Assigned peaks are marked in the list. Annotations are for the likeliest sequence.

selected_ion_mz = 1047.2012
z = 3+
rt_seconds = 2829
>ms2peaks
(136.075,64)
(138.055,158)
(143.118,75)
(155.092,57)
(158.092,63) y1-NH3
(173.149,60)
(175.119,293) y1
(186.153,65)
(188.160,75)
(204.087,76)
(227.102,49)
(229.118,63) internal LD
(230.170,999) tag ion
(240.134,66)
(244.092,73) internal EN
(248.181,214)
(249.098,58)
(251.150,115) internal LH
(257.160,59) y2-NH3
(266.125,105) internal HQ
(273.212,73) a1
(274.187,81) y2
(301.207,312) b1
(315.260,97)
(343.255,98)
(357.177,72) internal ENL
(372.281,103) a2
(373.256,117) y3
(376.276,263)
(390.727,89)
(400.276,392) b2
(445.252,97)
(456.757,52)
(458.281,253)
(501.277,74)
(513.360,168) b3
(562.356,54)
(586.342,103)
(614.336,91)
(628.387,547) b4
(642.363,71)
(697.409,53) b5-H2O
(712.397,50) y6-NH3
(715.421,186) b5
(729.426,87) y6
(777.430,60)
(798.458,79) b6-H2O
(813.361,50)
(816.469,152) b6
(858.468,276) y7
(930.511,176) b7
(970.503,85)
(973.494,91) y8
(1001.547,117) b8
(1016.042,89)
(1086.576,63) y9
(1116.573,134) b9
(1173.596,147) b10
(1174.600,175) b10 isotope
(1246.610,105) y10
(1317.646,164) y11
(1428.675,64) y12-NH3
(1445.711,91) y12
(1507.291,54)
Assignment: [TMT6plex]-AVLDSTNADGISALHQAC[Carbamidomethyl]IDENLEVVR
Match confidence: 99%
Also possible: none found
Molecular formula: C129[13C]4H220N37[15N]O47S
Cleavages seen: 20 of 26
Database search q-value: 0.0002
Stretches of unproven order: I11-H15, N22-E24

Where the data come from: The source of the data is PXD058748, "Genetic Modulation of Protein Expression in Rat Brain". The sample originates from Rattus norvegicus. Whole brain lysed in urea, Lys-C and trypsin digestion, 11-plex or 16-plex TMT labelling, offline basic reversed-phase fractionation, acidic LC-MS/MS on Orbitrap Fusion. Sample conditions: material: whole brain. Cleaved with trypsin. Instrument: Orbitrap Fusion; fragmentation: HCD.